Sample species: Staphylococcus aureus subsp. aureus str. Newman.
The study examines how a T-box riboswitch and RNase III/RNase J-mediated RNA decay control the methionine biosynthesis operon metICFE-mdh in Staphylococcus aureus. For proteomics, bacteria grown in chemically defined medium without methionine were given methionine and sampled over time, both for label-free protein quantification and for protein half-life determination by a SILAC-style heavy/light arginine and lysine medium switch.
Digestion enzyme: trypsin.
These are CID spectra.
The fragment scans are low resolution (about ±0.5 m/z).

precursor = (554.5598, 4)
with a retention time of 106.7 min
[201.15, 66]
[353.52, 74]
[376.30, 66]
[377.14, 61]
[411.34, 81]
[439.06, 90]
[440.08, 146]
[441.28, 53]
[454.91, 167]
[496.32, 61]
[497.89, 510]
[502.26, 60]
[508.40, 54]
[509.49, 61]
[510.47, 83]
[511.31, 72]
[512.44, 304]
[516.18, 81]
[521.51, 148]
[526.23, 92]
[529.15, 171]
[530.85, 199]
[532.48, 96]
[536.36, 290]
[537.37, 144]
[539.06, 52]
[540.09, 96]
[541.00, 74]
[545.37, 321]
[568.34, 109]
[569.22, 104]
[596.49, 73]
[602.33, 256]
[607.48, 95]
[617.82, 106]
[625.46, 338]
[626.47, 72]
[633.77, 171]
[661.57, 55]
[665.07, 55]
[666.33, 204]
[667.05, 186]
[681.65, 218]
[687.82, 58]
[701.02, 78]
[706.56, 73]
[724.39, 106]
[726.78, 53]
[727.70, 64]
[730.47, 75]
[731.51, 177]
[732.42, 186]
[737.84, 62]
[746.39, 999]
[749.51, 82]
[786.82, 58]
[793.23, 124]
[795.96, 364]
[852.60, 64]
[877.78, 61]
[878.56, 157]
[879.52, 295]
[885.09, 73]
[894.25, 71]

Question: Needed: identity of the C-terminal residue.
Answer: Arginine, written R.

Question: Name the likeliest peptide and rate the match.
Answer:
1) HVTTIVHPADYQEVLTLLR(+10) (99%)

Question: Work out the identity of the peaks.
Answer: y3 (411.34); b4 (439.06); b13³⁺ (497.89); y4 (512.44); b10²⁺ (536.36); y5-H2O (607.48); b11²⁺ (617.82); y5 (625.46); y5 M+1 (626.47); y11²⁺ (666.33); y6-H2O (706.56); y6 (724.39); b13²⁺ (746.39); b14²⁺ (795.96); b15²⁺ (852.60)

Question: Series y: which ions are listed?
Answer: y3, y4, y5, y6 and y11.

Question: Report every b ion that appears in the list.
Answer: b4, b10, b11, b13, b14 and b15.

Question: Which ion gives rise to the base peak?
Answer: For m/z 746.39, the assignment is b13²⁺: the first 13 residues (HVTTIVHPADYQE), charge 2+.

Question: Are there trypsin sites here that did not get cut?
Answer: No.